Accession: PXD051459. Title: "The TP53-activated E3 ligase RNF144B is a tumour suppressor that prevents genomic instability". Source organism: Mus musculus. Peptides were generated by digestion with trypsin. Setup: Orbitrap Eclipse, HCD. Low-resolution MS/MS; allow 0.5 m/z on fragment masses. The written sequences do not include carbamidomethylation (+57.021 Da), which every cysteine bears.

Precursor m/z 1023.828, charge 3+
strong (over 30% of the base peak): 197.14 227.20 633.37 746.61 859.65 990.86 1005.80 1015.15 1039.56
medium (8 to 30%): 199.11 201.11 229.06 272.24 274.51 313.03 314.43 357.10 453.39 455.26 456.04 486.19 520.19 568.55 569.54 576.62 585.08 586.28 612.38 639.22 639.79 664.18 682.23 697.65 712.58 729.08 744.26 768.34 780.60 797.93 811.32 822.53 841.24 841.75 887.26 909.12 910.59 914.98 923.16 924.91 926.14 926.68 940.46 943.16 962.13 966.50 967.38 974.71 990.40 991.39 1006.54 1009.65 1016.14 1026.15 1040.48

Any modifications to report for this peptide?
No modification to report.

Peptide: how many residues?
Residue count: 26.

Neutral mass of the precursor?
3068.462 Da, which is the difference m/z − 1.00728 multiplied by 3.

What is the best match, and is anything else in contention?
* VPVCEPEVELAEPEPEPELEHVREEK, very strong

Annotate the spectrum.
746.61 → y12²⁺
859.65 → y14²⁺
633.37 → y10²⁺
990.86 → y25³⁺
1039.56 → y8 or b9
197.14 → b2
811.32 → b7
910.59 → b8
682.23 → b6

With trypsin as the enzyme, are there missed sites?
1 in total, after R23.

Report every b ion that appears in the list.
b2, b6, b7 and b8.

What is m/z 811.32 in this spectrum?
Ion b7 is the peak at m/z 811.32: the first 7 residues (VPVCEPE), charge 1+.